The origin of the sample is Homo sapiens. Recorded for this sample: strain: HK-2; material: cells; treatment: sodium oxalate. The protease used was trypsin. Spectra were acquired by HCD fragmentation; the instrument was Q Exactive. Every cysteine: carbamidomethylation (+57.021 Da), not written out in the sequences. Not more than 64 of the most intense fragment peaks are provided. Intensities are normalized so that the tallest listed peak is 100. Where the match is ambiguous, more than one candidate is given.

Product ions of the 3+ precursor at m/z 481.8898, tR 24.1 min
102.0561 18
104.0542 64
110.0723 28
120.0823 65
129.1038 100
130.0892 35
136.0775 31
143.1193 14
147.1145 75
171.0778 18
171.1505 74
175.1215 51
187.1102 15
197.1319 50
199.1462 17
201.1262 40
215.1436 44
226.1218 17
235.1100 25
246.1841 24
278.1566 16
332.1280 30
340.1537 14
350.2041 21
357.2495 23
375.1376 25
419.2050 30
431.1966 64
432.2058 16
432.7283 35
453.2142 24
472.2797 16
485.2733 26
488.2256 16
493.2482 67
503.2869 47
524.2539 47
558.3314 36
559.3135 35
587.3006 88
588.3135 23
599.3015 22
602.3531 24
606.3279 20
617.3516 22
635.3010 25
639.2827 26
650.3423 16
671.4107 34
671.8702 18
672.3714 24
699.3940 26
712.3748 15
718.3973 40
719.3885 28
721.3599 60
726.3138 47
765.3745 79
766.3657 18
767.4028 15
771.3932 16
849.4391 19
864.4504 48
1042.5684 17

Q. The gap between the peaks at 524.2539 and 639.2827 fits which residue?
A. Delta = 115.0288; match: aspartate (D) (residue mass 115.0269).

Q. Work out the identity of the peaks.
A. 175.12 (y1 +R); 453.21 (y3 +YD); 524.25 (y4 +A); 639.28 (y5 +D); 726.31 (y6 +S); 419.21 (b3 +DRF); 587.30 (b5 +PA); 104.05 (imm(M)); 120.08 (imm(F)); 136.08 (imm(Y))

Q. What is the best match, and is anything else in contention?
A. DRFPAMSDAYDR
Confidence in the match: secure

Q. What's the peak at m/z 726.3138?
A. m/z 726.3138 is y6: the last 6 residues (SDAYDR), charge 1+.

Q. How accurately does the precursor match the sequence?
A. +15.7 ppm, based on a calculated m/z of 481.8822.

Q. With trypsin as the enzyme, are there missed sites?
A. Yes: after R2 (1 in all).